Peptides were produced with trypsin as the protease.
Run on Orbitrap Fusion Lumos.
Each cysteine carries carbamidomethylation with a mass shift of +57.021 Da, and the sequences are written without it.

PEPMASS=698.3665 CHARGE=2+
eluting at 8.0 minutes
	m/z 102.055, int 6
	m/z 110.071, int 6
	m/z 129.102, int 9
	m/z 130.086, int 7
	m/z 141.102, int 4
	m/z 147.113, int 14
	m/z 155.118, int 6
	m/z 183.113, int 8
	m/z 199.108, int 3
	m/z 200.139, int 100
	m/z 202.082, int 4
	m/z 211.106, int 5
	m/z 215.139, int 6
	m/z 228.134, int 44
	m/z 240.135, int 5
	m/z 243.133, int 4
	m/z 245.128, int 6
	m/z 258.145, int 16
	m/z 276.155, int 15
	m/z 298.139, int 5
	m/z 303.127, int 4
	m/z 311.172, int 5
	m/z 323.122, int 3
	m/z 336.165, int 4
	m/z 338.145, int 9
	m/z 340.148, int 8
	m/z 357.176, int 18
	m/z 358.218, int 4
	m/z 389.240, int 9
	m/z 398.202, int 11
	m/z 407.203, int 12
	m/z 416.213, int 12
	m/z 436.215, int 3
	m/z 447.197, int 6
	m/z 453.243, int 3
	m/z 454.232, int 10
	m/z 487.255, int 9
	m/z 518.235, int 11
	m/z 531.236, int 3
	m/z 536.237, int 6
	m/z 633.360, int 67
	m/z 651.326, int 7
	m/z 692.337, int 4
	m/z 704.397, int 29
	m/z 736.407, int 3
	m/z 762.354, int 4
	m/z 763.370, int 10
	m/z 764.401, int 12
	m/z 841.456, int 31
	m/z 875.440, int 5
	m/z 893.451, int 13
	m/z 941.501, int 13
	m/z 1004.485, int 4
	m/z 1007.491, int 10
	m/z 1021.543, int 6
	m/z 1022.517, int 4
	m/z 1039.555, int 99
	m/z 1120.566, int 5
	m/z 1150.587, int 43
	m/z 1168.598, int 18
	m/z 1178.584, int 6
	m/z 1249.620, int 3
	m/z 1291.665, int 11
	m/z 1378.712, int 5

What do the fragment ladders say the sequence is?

Since the precursor at m/z 698.3665 has charge 2+, its neutral mass is 1394.718 Da.

y-ion series, C-terminus onward, starting at 19.018 (water plus a proton):
y1 147.113: +128.095 = K
y2 276.155: +129.042 = E
y3 389.240: +113.085 = L/I
y5 633.360: +244.120 = a mass that would fit F + P, or L/I + M
y6 704.397: +71.037 = A
y7 841.456: +137.059 = H
y9 1039.555: +198.099 = a mass that would fit P + T
y10 1168.598: +129.043 = E
Difference between MH+ and the last y ion: 227.13 = a mass that would fit A + R, or L/I + N, or Q + V

The b ladder begins at 1.007 (a proton) and is read from the N-terminus:
b2 228.134: +227.127 = a mass that would fit A + R, or L/I + N, or Q + V
b3 357.176: +129.042 = E
b4 454.232: +97.056 = P
b6 692.337: +238.105 = a mass that would fit H + T
b7 763.370: +71.033 = A
b9 1007.491: +244.121 = a mass that would fit F + P, or L/I + M
b11 1249.620: +242.129 = a mass that would fit E + L/I, or K + N
Between the last b ion and the whole peptide (MH+ - H2O): 128.10 = K

Joining the ladders at b 454.232 and y 841.456: 101.04 = T

Combined: {227.127}EPTHA{244.121}LEK. These steps give only the mass of each gap. Read L as L or I.

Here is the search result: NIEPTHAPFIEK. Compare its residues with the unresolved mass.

The gap of 227.127 is NI, calculated 227.127.
The gap of 244.121 is PF, calculated 244.121.
The whole peptide comes to 1394.719 Da, against 1394.718 measured.

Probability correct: 0.99
Ions assigned: 147.113 (y1), 276.155 (y2), 389.240 (y3), 633.360 (y5), 704.397 (y6), 841.456 (y7), 1039.555 (y9), 1168.598 (y10), 228.134 (b2), 357.176 (b3), 454.232 (b4), 692.337 (b6), 763.370 (b7), 1007.491 (b9), 1249.620 (b11), 129.102 (y1-H2O), 130.086 (y1-NH3), 258.145 (y2-H2O), 1021.543 (y9-H2O), 1150.587 (y10-H2O), 211.106 (b2-NH3), 340.148 (b3-NH3), 436.215 (b4-H2O), 200.139 (a2), 199.108 (int. PT), 215.139 (int. IE-CO), 243.133 (int. IE), 245.128 (int. PF), 336.165 (int. PTH), 407.203 (int. PTHA), 487.255 (int. PFIE), 651.326 (int. PTHAPF), 102.055 (E immonium), 110.071 (H immonium)